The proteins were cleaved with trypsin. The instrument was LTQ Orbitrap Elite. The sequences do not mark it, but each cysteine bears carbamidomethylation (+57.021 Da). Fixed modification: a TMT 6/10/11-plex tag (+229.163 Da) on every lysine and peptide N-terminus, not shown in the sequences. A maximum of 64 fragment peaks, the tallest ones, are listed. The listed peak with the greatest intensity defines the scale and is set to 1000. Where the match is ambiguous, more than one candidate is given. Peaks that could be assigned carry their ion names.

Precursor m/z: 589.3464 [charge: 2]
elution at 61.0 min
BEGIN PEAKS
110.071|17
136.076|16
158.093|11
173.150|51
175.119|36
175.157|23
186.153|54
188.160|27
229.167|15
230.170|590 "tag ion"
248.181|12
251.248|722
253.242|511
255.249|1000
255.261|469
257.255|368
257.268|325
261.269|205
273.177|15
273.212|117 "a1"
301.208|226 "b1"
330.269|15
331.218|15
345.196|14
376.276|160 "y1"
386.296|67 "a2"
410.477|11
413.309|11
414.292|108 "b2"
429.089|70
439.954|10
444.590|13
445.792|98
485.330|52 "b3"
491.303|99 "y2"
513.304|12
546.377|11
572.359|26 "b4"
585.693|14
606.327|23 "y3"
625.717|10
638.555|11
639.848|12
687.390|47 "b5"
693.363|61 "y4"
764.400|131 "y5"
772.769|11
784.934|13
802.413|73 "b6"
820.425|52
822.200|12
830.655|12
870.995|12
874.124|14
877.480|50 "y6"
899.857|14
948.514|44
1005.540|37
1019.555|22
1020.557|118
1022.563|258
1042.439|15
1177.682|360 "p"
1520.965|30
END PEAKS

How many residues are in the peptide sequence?
7 residues long.

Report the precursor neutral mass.
1176.678 Da, i.e. (m/z − 1.00728) × 2.

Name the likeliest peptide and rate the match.
AIASDDK (near certain)